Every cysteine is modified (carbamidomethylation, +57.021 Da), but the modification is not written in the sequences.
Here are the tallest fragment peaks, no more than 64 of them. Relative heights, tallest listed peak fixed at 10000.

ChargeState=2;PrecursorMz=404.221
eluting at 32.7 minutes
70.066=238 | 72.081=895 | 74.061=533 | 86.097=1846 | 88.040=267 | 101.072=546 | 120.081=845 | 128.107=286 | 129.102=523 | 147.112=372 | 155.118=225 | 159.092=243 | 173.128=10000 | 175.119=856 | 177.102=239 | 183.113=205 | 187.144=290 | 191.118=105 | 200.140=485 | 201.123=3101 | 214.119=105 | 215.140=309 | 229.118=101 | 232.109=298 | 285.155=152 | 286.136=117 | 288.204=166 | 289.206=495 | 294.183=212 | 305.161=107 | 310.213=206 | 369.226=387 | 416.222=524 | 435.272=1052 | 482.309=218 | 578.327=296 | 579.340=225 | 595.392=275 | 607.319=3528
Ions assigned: 175.119 = y1, 435.272 = y3, 607.319 = y5, 201.123 = b2, 305.161 = y2-17, 183.113 = b2-18, 74.061 = a1, 173.128 = a2, 229.118 = DL internal, 72.081 = Imm-V, 86.097 = Imm-L/I, 88.040 = Imm-D, 120.081 = Imm-F
Best candidate: TVGDLFR
Match confidence: uncertain, 60%
Competing matches: other (uncertain, 40%)

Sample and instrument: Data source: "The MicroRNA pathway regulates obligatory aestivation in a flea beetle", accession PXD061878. Taxon: Psylliodes chrysocephalus. Sample details: material: whole body, adult females (pool of 4). The protease used was trypsin. Fragment spectra were generated by HCD and measured on Q Exactive.